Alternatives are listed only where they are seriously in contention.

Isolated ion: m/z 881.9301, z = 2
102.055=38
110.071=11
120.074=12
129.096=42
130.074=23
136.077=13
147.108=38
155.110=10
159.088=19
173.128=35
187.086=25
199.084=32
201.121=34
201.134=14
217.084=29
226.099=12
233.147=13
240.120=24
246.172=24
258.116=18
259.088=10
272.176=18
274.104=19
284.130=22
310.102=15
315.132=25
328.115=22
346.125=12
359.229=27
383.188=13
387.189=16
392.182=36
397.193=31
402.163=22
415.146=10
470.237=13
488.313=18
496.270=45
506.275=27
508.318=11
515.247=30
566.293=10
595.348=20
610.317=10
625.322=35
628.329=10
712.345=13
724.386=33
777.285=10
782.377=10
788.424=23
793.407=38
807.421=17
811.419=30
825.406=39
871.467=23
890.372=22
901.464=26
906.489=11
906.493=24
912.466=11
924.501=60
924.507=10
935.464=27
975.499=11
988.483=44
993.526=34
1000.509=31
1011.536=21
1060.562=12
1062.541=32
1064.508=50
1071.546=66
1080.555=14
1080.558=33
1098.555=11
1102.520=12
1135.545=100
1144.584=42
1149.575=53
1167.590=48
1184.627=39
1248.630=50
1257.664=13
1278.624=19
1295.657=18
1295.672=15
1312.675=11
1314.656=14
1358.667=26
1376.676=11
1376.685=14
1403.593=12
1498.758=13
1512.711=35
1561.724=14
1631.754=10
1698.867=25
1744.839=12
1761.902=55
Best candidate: LSGEQLAEM(+15.99)YHELVK
Probability correct: 90%
Also possible: none found
Mods: oxidation on M9 | Molecular formula: C77H123N19O26S | Precursor mass error: -8.6 ppm | Precursor neutral mass: 1761.846 Da | Order not fixed by the main ion series: G3-E4, Y10-H11, E12-K15
Fragment ions: 102.055: imm(E); 110.071: imm(H); 136.077: imm(Y); 173.128: a2; 201.121: b2; 274.104: internal SGE; 315.132: internal GEQ; 387.189: b4; 402.163: internal SGEQ; 488.313: y4; 515.247: b5; 610.317: b6-H2O; 628.329: b6; 788.424: y6; 825.406: y14 2+; 871.467: y7-CH4SO; 935.464: y7; 1000.509: y8-CH4SO; 1064.508: y8; 1071.546: y9-CH4SO; 1135.545: y9; 1184.627: y10-CH4SO; 1248.630: y10; 1358.667: y11-H2O; 1376.685: y11; 1498.758: y13-CH4SO; 1631.754: y14-H2O

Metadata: The digest was prepared with trypsin.